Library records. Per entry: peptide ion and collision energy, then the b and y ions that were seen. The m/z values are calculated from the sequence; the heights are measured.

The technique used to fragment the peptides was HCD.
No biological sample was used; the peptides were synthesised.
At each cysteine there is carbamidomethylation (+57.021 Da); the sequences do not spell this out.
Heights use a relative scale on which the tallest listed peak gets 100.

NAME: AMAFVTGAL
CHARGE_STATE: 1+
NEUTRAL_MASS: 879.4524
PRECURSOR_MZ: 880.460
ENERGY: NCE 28
#	mass	RelativeIntensity	assignment
1	203.0849	21	b2
2	203.1390	8	y2
3	260.1605	11	y3
4	274.1220	99	b3
5	361.2082	31	y4
6	421.1904	100	b4
7	460.2766	21	y5
8	520.2588	43	b5
9	621.3065	19	b6
10	678.3279	29	b7
11	749.3651	33	b8

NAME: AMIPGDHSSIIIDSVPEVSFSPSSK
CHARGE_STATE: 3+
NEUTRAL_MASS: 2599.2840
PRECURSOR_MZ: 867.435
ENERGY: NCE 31
#	mass	RelativeIntensity	assignment
1	147.1128	1	y1
2	203.0849	27	b2
3	234.1448	4	y2
4	316.1689	10	b3
5	321.1768	2	y3
6	418.2296	32	y4
7	505.2617	20	y5
8	532.7666	49	y10²⁺
9	561.7842	11	b11²⁺
10	582.3008	1	y11²⁺
11	618.3263	5	b12²⁺
12	652.3301	9	y6
13	675.8397	2	b13²⁺
14	719.3558	3	b14²⁺
15	722.3290	2	b7
16	739.3621	20	y7
17	809.3610	2	b8
18	817.4163	1	b16²⁺
19	838.4305	19	y8
20	896.3931	3	b9
21	967.4731	7	y9
22	1008.5178	1	y19²⁺
23	1009.4772	15	b10
24	1048.5221	1	b20²⁺
25	1064.5259	100	y10
26	1094.5420	1	y21²⁺
27	1122.5612	26	b11
28	1143.0685	1	y22²⁺
29	1163.5942	2	y11
30	1235.6453	5	b12
31	1250.6263	2	y12
32	1350.6722	3	b13
33	1365.6532	3	y13
34	1437.7042	4	b14
35	1478.7373	1	y14
36	1536.7727	4	b15

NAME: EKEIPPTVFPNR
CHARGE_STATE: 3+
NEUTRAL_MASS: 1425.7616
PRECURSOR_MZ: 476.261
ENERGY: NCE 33
#	mass	RelativeIntensity	assignment
1	175.1190	18	y1
2	193.6110	11	y3²⁺
3	258.1448	6	b2
4	267.1452	9	y4²⁺
5	289.1619	5	y2
6	299.1658	2	b5²⁺
7	347.6921	1	b6²⁺
8	386.2146	100	y3
9	398.2160	3	b7²⁺
10	447.7502	1	b8²⁺
11	464.2560	18	y8²⁺
12	500.2715	10	b4
13	533.2831	78	y4
14	597.3243	8	b5
15	632.3515	31	y5
16	733.3992	17	y6
17	795.4247	8	b7
18	830.4519	12	y7
19	894.4931	6	b8

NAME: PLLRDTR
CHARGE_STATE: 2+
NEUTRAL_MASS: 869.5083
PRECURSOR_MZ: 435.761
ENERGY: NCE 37
#	mass	RelativeIntensity	assignment
1	175.1190	97	y1
2	211.1441	29	b2
3	276.1666	100	y2
4	391.1936	14	y3
5	480.3293	13	b4
6	595.3562	42	b5
7	696.4039	7	b6

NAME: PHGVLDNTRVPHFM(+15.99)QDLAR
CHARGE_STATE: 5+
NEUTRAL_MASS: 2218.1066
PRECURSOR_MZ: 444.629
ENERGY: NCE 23
#	mass	RelativeIntensity	assignment
1	175.1190	12	y1
2	196.1080	2	b4²⁺
3	235.1190	26	b2
4	246.1561	100	y2
5	252.6501	4	b5²⁺
6	292.1404	18	b3
7	310.1635	8	b6²⁺
8	359.2401	40	y3
9	391.2088	55	b4
10	441.9021	4	b12³⁺
11	448.7184	4	y7²⁺
12	474.2671	18	y4
13	490.9249	4	b13³⁺
14	496.2576	8	y12³⁺
15	504.2929	8	b5
16	534.2719	28	y13³⁺
17	539.9366	20	b14³⁺
18	545.2936	6	b10²⁺
19	572.6143	92	y14³⁺
20	582.6229	21	b15³⁺
21	610.3090	61	y15³⁺
22	619.3198	9	b6
23	620.9651	51	b16³⁺

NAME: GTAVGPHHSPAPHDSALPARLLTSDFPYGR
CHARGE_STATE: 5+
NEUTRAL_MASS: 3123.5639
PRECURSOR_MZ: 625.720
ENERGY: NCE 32
#	mass	RelativeIntensity	assignment
1	159.0764	51	b2
2	175.1190	21	y1
3	230.1135	9	b3
4	232.1404	8	y2
5	246.6319	31	y4²⁺
6	329.1819	8	b4
7	395.2037	25	y3
8	483.2562	4	b6
9	492.2565	71	y4
10	498.2684	4	y13³⁺
11	507.2394	8	b16³⁺
12	584.8035	5	y10²⁺
13	623.8074	14	b13²⁺
14	639.3250	65	y5
15	672.6815	17	y18³⁺
16	681.3209	17	b14²⁺
17	698.3726	6	y12²⁺
18	705.0323	55	y19³⁺
19	728.3871	8	b22³⁺
20	728.7114	5	y20³⁺
21	746.8990	100	y13²⁺
22	760.3555	7	b16²⁺
23	761.0623	9	y21³⁺
24	762.0697	9	b23³⁺
25	790.0730	24	y22³⁺
26	791.0804	15	b24³⁺
27	803.4410	26	y14²⁺
28	829.4227	16	b25³⁺
29	835.7593	20	y23³⁺
30	838.9596	18	y15²⁺
31	881.4456	13	y24³⁺
32	882.4756	61	y16²⁺
33	939.9891	66	y17²⁺
34	1008.5185	20	y18²⁺
35	1057.0449	10	y19²⁺
36	1141.0898	7	y21²⁺

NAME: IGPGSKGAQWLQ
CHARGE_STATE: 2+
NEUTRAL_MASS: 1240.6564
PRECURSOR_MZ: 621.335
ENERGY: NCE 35
#	mass	RelativeIntensity	assignment
1	147.0764	100	y1
2	171.1128	6	b2
3	260.1605	35	y2
4	268.1656	1	b3
5	325.1870	2	b4
6	412.2191	4	b5
7	446.2398	2	y3
8	491.7589	5	b10²⁺
9	536.2827	1	y10²⁺
10	540.3140	6	b6
11	597.3355	3	b7
12	668.3726	8	b8
13	702.3569	1	y6
14	796.4312	46	b9
15	830.4519	1	y7
16	917.4839	1	y8
17	974.5054	2	y9
18	982.5105	27	b10
19	1071.5582	1	y10
20	1095.5946	5	b11
21	1128.5796	3	y11

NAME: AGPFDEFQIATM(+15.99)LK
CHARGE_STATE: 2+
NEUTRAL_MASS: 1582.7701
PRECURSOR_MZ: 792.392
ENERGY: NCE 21
#	mass	RelativeIntensity	assignment
1	129.0659	1	b2
2	147.1128	8	y1
3	226.1186	5	b3
4	260.1969	8	y2
5	373.1870	6	b4
6	407.2323	9	y3
7	488.2140	14	b5
8	508.2799	26	y4
9	579.3171	34	y5
10	617.2566	10	b6
11	679.8367	1	y11²⁺
12	692.4011	19	y6
13	728.3630	100	y12²⁺
14	756.8738	16	y13²⁺
15	764.3250	11	b7
16	820.4597	19	y7
17	892.3835	9	b8
18	967.5281	22	y8
19	1005.4677	14	b9
20	1076.5048	11	b10
21	1096.5707	15	y9
22	1177.5524	3	b11
23	1211.5977	17	y10
24	1324.5878	3	b12
25	1358.6660	4	y11
26	1437.6719	4	b13
27	1455.7189	1	y12

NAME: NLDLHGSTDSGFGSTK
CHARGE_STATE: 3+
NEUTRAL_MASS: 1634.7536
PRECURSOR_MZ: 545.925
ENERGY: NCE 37
#	mass	RelativeIntensity	assignment
1	147.1128	33	y1
2	228.1343	15	b2
3	248.1605	44	y2
4	270.1448	11	y5²⁺
5	335.1925	29	y3
6	343.1612	4	b3
7	392.2140	100	y4
8	539.2824	52	y5
9	590.7651	57	y12²⁺
10	596.3038	77	y6
11	647.3071	10	y13²⁺
12	650.3256	3	b6
13	683.3359	82	y7
14	704.8206	11	y14²⁺
15	761.3626	9	y15²⁺
16	798.3629	27	y8
17	899.4105	16	y9
18	986.4425	19	y10
19	1043.4640	79	y11
20	1180.5229	3	y12

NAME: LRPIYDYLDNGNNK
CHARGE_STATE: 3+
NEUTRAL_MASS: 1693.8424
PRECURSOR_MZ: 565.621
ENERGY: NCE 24
#	mass	RelativeIntensity	assignment
1	147.1128	1	y1
2	261.1557	3	y2
3	270.1924	8	b2
4	273.6352	1	y5²⁺
5	322.2000	2	b5²⁺
6	331.1486	3	y6²⁺
7	367.2452	1	b3
8	375.1987	2	y3
9	379.7134	12	b6²⁺
10	387.6907	13	y7²⁺
11	432.2201	12	y4
12	461.2451	23	b7²⁺
13	469.2223	6	y8²⁺
14	480.3293	13	b4
15	517.7871	17	b8²⁺
16	526.7358	1	y9²⁺
17	546.2631	25	y5
18	575.3006	4	b9²⁺
19	608.2675	1	y10²⁺
20	632.3220	1	b10²⁺
21	643.3926	9	b5
22	660.8328	1	b11²⁺
23	661.2900	100	y6
24	713.3359	2	y12²⁺
25	717.8542	1	b12²⁺
26	758.4196	59	b6
27	774.3741	30	y7
28	774.8757	1	b13²⁺
29	791.3864	1	y13²⁺
30	921.4828	63	b7
31	937.4374	5	y8
32	1034.5669	4	b8
33	1052.4644	3	y9
34	1149.5939	2	b9
35	1215.5277	1	y10

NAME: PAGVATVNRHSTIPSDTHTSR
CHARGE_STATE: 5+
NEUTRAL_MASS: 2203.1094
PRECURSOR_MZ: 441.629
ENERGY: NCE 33
#	mass	RelativeIntensity	assignment
1	169.0972	18	b2
2	175.1190	13	y1
3	226.1186	23	b3
4	250.6324	19	y4²⁺
5	262.1510	10	y2
6	300.8105	12	y8³⁺
7	301.1562	29	y5²⁺
8	325.1870	21	b4
9	335.1859	7	b10³⁺
10	358.6697	6	y6²⁺
11	363.1987	45	y3
12	364.1966	12	b11³⁺
13	396.2242	12	b5
14	397.8792	4	b12³⁺
15	402.1858	26	y7²⁺
16	433.7458	4	b9²⁺
17	450.7121	100	y8²⁺
18	497.2718	6	b6
19	500.2576	20	y4
20	502.2752	10	b10²⁺
21	507.2542	4	y9²⁺
22	536.9327	2	y14³⁺
23	545.7913	12	b11²⁺
24	596.3151	12	b12²⁺
25	601.2940	26	y11²⁺
26	601.3052	26	y5
27	627.3171	3	y17³⁺
28	677.3398	2	b20³⁺
29	679.3471	3	y19³⁺
30	716.3322	18	y6
31	803.3642	40	y7
32	804.8955	2	y14²⁺
33	854.4297	2	y15²⁺
34	900.4170	36	y8

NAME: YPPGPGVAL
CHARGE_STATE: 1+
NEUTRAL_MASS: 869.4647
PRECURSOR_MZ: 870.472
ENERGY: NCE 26
#	mass	RelativeIntensity	assignment
1	261.1234	17	b2
2	358.1761	4	b3
3	415.1976	4	b4
4	456.2816	28	y5
5	512.2504	2	b5
6	513.3031	5	y6
7	569.2719	4	b6
8	610.3559	100	y7
9	668.3402	51	b7
10	707.4086	95	y8
11	739.3774	31	b8